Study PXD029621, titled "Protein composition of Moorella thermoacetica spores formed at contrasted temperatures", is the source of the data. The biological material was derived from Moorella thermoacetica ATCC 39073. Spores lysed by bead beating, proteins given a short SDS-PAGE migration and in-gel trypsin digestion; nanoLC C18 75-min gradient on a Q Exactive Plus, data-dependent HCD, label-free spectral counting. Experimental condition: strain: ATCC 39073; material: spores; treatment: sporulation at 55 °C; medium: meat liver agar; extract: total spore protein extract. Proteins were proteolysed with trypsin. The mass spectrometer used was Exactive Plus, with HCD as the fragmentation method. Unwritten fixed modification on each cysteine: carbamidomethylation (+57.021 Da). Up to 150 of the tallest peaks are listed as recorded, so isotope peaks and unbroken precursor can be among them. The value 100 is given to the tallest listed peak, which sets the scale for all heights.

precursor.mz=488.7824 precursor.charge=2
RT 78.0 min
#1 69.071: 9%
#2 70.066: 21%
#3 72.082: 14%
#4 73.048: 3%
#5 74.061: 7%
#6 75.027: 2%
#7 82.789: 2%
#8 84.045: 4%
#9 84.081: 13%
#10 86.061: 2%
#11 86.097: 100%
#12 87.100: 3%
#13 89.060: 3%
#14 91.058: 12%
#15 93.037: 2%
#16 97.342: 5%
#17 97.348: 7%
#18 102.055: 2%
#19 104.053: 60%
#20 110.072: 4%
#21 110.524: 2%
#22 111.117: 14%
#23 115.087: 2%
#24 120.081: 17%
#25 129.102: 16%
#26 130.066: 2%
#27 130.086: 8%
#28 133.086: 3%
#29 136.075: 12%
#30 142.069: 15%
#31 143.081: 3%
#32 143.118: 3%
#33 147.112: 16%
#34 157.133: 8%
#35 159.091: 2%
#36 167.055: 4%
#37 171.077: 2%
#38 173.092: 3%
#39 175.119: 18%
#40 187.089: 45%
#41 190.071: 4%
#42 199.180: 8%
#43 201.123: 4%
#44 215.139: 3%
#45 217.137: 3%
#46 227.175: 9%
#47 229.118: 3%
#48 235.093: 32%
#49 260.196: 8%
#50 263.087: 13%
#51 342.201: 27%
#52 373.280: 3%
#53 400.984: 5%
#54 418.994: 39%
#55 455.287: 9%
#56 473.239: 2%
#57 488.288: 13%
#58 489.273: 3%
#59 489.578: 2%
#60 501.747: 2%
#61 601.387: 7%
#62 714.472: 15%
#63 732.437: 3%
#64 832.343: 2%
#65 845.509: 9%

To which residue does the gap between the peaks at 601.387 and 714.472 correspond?
For a gap of 113.085, the match is leucine or isoleucine (L/I), with residue mass 113.084.

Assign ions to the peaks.
ion	m/z
y1	147.112
y2	260.196
y3	373.280
y5	601.387
y6	714.472
y7	845.509
b2	263.087
y1-H2O	129.102
y1-NH3	130.086
a2	235.093
LLD internal	342.201
LLDL internal	455.287
MLLD internal	473.239
imm K-NH3	84.081
imm L/I	86.097
imm M	104.053
imm L/I M+1	87.100

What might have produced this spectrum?
MMLLDLLK 99%

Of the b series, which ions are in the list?
b2.

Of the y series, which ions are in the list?
y1, y2, y3, y5, y6 and y7.

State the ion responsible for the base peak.
The signal at m/z 86.097 corresponds to imm L/I, namely the immonium ion of leucine or isoleucine.

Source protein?
NADH:flavin oxidoreductase/NADH oxidase (Moth_2056, Q2RGT7), residues 575 to 582; it is shared, with other genes numbering 2.